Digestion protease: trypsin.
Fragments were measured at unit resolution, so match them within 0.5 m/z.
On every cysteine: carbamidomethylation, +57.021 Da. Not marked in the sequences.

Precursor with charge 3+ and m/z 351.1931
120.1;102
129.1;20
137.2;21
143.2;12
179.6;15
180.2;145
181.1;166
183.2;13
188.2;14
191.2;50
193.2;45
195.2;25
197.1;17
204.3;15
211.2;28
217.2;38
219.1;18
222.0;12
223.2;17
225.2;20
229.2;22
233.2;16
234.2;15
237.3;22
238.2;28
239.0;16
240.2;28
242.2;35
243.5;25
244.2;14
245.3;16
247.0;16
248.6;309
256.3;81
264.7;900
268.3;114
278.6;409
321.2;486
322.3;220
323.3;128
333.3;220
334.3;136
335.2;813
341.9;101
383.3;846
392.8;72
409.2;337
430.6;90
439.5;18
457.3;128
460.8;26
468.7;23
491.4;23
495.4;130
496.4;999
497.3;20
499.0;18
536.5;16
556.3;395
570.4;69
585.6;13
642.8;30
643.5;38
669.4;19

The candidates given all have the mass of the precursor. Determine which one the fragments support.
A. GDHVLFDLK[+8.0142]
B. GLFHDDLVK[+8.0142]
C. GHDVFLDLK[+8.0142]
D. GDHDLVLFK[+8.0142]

The answer is GHDVFLDLK[+8.0142], option C. Count of matched b and y ions: 9 for A, 2 for B, 13 for C and 1 for D.

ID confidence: very strong, 99%
Interpreted peaks:
y4 496.4
y3 383.3
b6^2 335.2
b5^2 278.6
b5 556.3
b4 409.2
y4^2 248.6
y2 268.3
imm. F 120.1
b7^2 392.8
y5 643.5
b2 195.2
y1-H2O 137.2
y4 isotope 497.3